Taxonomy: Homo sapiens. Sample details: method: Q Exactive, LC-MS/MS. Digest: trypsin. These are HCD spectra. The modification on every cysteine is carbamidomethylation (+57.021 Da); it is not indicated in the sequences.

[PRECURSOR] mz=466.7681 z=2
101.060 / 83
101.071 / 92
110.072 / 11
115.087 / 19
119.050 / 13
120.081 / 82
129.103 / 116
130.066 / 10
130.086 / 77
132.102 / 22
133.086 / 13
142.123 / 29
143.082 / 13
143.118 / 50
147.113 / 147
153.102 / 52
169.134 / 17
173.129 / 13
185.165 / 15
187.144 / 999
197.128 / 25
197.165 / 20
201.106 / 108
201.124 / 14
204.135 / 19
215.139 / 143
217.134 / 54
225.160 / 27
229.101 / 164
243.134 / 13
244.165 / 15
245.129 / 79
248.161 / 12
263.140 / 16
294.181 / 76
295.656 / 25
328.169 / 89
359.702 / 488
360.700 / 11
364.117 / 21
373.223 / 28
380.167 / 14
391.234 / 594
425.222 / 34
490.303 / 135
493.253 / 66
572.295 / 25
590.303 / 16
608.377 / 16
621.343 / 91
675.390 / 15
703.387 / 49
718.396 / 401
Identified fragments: 147.113 y1, 294.181 y2, 391.234 y3, 490.303 y4, 621.343 y5, 718.396 y6, 359.702 y6(2+), 215.139 b2, 129.103 y1-H2O, 130.086 y1-NH3, 373.223 y3-H2O, 197.128 b2-H2O, 425.222 b4-H2O, 187.144 a2, 201.106 internal PM-CO, 217.134 internal PF-CO, 229.101 internal PM, 245.129 internal PF, 328.169 internal PMV, 120.081 immonium F
Proposed sequence: TLPMVPFK
Reliability: 0.99
Other possibilities: none close
Explained intensity: 82% | Bonds covered: 6 of 7 | Taxon: Homo sapiens | Stretches of unproven order: T1-L2